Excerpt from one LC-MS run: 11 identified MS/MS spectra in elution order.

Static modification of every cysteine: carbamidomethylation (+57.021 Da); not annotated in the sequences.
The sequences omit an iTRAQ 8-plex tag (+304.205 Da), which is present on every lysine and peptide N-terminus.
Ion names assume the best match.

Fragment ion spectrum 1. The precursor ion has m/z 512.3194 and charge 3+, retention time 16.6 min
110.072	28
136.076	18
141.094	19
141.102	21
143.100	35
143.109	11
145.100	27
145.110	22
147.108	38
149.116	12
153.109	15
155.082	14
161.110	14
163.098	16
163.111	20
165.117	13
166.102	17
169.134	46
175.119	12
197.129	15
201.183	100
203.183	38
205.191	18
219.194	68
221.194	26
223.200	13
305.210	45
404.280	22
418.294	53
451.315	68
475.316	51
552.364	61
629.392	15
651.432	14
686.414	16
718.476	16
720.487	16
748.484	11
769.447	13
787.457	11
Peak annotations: 451.315 -> y1, 552.364 -> y2, 651.432 -> y3, 748.484 -> y4, 418.294 -> b1, 475.316 -> b2, 629.392 -> b4, 686.414 -> b5, 787.457 -> b6, 769.447 -> b6-H2O, 305.210 -> whole tag
Sequences that fit:
1) LGPGGTPVTK (99%)
Mods: only the fixed ones
Chemical formula: C55[13C]14H119N17[15N]2O19
Monoisotopic mass: 1533.9340 Da
Matched intensity: 33%

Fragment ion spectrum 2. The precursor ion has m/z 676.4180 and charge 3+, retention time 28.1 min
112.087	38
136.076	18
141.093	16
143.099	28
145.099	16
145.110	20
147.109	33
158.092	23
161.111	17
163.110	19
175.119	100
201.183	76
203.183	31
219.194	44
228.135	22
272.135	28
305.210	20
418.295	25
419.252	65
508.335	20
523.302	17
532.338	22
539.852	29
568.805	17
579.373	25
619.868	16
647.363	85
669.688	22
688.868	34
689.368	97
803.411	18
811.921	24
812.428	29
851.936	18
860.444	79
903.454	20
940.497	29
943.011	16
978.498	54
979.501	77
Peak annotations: 508.335 -> y2, 579.373 -> y3, 418.295 -> b1, 539.852 -> b4++, 619.868 -> b5++, 305.210 -> whole tag
Sequences that fit:
1) LKIDCPIAGK (90%)
Mods: only the fixed ones
Chemical formula: C70[13C]21H159N22[15N]3O23S
Monoisotopic mass: 2026.2377 Da
Matched intensity: 10%

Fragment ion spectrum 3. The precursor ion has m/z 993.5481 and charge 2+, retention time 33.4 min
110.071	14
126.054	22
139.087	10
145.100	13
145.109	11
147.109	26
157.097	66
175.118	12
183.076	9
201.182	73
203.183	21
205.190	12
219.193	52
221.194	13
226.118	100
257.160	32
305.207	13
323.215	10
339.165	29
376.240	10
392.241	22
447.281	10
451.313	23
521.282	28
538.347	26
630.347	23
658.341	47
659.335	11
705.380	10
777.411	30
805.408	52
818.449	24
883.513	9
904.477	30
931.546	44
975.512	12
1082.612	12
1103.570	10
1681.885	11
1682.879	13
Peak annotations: 451.313 -> y1, 538.347 -> y2, 883.513 -> y5, 1082.612 -> y7, 392.241 -> b1, 521.282 -> b2, 658.341 -> b3, 805.408 -> b4, 904.477 -> b5, 975.512 -> b6, 1103.570 -> b7, 659.335 -> b9-H2O++, 630.347 -> a3, 777.411 -> a4, 110.071 -> immonium H
Sequences that fit:
1) SEHFVAQMTLSK (99%)
Mods: only the fixed ones
Chemical formula: C74[13C]14H144N22[15N]2O25S
Monoisotopic mass: 1985.0866 Da
Matched intensity: 35%

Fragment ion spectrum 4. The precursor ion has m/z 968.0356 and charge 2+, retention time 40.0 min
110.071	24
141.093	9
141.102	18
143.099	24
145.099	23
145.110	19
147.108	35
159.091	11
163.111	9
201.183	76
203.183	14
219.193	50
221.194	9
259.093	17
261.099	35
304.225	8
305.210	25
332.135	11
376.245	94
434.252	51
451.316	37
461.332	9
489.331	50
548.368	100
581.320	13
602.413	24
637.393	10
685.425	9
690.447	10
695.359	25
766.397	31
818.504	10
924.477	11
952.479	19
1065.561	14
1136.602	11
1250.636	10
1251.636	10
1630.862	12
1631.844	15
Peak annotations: 451.316 -> y1, 548.368 -> y2, 685.425 -> y3, 434.252 -> b1, 581.320 -> b2, 695.359 -> b3, 766.397 -> b4, 952.479 -> b5, 1065.561 -> b6, 1136.602 -> b7, 1250.636 -> b8, 924.477 -> a5, 110.071 -> immonium H, 159.091 -> immonium W, 305.210 -> whole tag, 1251.636 -> b8 isotope
Sequences that fit:
1) EFNAWLANHPK (99%)
Mods: only the fixed ones
Chemical formula: C76[13C]14H135N23[15N]2O22
Monoisotopic mass: 1934.0624 Da
Matched intensity: 40%

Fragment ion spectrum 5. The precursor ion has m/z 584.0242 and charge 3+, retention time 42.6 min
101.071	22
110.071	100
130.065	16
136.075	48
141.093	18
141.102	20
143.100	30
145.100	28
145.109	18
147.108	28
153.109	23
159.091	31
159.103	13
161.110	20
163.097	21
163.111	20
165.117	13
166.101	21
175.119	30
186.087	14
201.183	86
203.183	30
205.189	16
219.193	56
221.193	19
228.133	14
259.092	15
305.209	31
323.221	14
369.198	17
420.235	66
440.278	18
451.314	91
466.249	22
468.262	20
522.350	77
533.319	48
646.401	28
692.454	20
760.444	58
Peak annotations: 451.314 -> y1, 522.350 -> y2, 692.454 -> y4, 420.235 -> b1, 533.319 -> b2, 646.401 -> b3, 760.444 -> b4, 305.209 -> whole tag
Sequences that fit:
1) DLLNINAGIAK (99%)
Mods: only the fixed ones
Chemical formula: C64[13C]14H136N20[15N]2O22
Monoisotopic mass: 1749.0610 Da
Matched intensity: 33%

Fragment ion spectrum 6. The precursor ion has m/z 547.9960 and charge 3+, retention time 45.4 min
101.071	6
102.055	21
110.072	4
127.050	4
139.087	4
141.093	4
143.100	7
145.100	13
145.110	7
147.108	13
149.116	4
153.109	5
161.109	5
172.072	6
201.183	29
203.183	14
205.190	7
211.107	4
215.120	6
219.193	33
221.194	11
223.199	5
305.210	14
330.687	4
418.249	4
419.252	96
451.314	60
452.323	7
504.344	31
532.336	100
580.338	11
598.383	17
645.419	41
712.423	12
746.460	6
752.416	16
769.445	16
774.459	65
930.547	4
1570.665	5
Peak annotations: 451.314 -> y1, 598.383 -> y2, 712.423 -> y3, 769.445 -> y4, 419.252 -> b1, 532.336 -> b2, 645.419 -> b3, 774.459 -> b4, 930.547 -> b6, 752.416 -> y4-NH3, 504.344 -> a2, 746.460 -> a4, 172.072 -> internal-GN, 102.055 -> immonium E, 305.210 -> whole tag
Sequences that fit:
1) NLLEVGNFK (99%)
Mods: only the fixed ones
Chemical formula: C61[13C]14H124N18[15N]2O20
Monoisotopic mass: 1640.9711 Da
Matched intensity: 70%

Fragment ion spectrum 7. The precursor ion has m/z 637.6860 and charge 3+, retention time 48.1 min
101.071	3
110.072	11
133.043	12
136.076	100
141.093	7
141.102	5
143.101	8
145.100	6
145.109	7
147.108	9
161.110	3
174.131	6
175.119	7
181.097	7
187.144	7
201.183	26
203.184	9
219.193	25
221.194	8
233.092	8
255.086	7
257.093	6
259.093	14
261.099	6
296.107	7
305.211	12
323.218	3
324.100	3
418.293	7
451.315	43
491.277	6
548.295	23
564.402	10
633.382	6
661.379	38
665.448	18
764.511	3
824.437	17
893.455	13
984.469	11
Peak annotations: 451.315 -> y1, 564.402 -> y2, 665.448 -> y3, 764.511 -> y4, 491.277 -> b2, 548.295 -> b3, 661.379 -> b4, 824.437 -> b5, 984.469 -> b6, 633.382 -> a4, 296.107 -> internal-YC-CO, 324.100 -> internal-YC, 133.043 -> immonium C(cam), 136.076 -> immonium Y, 305.211 -> whole tag
Sequences that fit:
1) GEGIYCYVTLK (99%)
Mods: only the fixed ones
Chemical formula: C73[13C]14H139N19[15N]2O24S
Monoisotopic mass: 1910.0433 Da
Matched intensity: 59%

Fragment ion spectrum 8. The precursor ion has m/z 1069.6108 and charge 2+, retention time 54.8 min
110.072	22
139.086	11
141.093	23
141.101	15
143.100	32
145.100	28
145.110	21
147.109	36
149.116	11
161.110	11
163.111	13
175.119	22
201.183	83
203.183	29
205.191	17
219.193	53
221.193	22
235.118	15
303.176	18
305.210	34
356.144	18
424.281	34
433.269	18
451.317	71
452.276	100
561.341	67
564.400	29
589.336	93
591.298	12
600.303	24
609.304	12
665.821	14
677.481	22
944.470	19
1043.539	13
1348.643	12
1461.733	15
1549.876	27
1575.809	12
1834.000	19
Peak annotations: 451.317 -> y1, 564.400 -> y2, 677.481 -> y3, 1549.876 -> y11, 452.276 -> b1, 589.336 -> b2, 944.470 -> b5, 1043.539 -> b6, 609.304 -> b8++, 1348.643 -> b9, 1461.733 -> b10, 600.303 -> b8-H2O++, 665.821 -> b9-H2O++, 424.281 -> a1, 561.341 -> a2, 235.118 -> internal-HP, 356.144 -> internal-PEE, 110.072 -> immonium H, 305.210 -> whole tag
Sequences that fit:
1) FHPEEVSSMILLK (99%)
Mods: only the fixed ones
Chemical formula: C84[13C]14H160N22[15N]2O26S
Monoisotopic mass: 2137.2067 Da
Matched intensity: 56%

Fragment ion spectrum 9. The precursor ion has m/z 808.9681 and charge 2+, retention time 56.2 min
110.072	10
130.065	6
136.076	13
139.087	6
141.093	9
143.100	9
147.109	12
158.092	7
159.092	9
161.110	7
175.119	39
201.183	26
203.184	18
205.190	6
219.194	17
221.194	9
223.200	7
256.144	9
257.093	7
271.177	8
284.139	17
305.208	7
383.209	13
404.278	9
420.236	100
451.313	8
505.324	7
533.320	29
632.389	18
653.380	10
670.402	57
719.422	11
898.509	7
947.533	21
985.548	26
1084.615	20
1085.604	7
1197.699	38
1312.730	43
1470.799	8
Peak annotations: 175.119 -> y1, 670.402 -> y5, 898.509 -> y7, 985.548 -> y8, 1084.615 -> y9, 533.320 -> b2, 632.389 -> b3, 719.422 -> b4, 947.533 -> b6, 158.092 -> y1-NH3, 271.177 -> y2-NH3, 653.380 -> y5-NH3, 505.324 -> a2, 383.209 -> internal-PWV, 159.092 -> immonium W
Sequences that fit:
1) EVVSVEPWVLR (95%)
Mods: only the fixed ones
Chemical formula: C68[13C]7H121N18[15N]O20
Monoisotopic mass: 1615.9240 Da
Matched intensity: 41%

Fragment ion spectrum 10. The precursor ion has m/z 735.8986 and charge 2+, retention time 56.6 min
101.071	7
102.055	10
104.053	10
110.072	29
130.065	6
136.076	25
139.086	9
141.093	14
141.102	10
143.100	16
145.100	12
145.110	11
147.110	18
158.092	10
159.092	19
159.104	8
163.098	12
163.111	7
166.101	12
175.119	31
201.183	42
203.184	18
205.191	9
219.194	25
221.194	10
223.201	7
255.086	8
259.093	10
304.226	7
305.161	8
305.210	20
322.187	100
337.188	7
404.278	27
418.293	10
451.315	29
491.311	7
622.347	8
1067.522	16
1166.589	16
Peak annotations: 175.119 -> y1, 322.187 -> y2, 1067.522 -> y9, 404.278 -> b1, 491.311 -> b2, 622.347 -> b3, 158.092 -> y1-NH3, 305.161 -> y2-NH3, 102.055 -> immonium E, 104.053 -> immonium M, 305.210 -> whole tag
Sequences that fit:
1) VSMLGELDFR (99%)
Mods: only the fixed ones
Chemical formula: C58[13C]7H107N16[15N]O19S
Monoisotopic mass: 1469.7855 Da
Matched intensity: 37%

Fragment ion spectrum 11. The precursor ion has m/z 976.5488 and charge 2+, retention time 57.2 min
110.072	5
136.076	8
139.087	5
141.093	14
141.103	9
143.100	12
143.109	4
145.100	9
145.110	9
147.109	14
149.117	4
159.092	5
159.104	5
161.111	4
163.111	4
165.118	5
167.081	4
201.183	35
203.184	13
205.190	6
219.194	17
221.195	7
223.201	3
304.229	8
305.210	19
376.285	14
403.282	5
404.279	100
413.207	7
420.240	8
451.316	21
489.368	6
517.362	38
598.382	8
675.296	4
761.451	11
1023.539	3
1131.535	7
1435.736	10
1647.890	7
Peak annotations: 451.316 -> y1, 598.382 -> y2, 761.451 -> y3, 1023.539 -> y5, 1435.736 -> y9, 404.279 -> b1, 517.362 -> b2, 376.285 -> a1, 489.368 -> a2, 675.296 -> internal-PSLDFD, 136.076 -> immonium Y, 305.210 -> whole tag
Sequences that fit:
1) VIPSLDFDYFK (99%)
Mods: only the fixed ones
Chemical formula: C80[13C]14H142N18[15N]2O24
Monoisotopic mass: 1951.0916 Da
Matched intensity: 51%

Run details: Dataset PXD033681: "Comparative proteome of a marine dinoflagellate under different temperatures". The material is from Prorocentrum donghaiense. Trizol protein extraction, reduction/alkylation, trypsin digestion, C18 desalting, iTRAQ 8-plex labelling, high-pH reversed-phase fractionation, nano-LC-MS/MS on a Q Exactive. Sample details: material: cells; medium: K medium in filtered seawater (30 psu); itraq mix: 19, 22, 25 and 28 °C, two biological replicates each. The enzyme used for digestion was trypsin. These are HCD spectra acquired on Q Exactive.